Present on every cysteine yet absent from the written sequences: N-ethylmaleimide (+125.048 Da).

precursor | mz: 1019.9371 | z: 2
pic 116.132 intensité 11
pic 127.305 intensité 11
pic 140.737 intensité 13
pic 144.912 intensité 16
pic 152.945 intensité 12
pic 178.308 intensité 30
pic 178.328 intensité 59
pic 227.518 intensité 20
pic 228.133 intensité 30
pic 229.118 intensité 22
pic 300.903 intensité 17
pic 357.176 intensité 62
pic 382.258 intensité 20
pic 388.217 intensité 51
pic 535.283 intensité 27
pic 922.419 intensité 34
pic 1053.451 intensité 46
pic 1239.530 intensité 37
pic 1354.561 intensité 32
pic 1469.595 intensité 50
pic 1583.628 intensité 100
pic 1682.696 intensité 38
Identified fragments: 388.22 y4, 535.28 y5, 922.42 y8, 1053.45 y9, 1239.53 y10, 1354.56 y11, 1469.60 y12, 1583.63 y13, 1682.70 y14, 228.13 b3, 357.18 b4, 229.12 int. VE
First choice: GAVEVNDDWMEEEFGPSK (0.99)
Molecular formula: C88H127N21O33S | Theoretical neutral mass: 2037.8626 Da | Precursor error: -1.4 ppm | Share of listed intensity explained: 72% | Cleavages seen: 10 of 17

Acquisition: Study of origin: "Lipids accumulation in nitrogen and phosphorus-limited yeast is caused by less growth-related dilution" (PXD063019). The study covers Yarrowia lipolytica and Rhodotorula toruloides. Recorded for this sample: strain: IFO0880; material: cells; method: label-free data-dependent acquisition, Orbitrap Fusion Lumos. Protease: trypsin. Note that fragmentation was by HCD.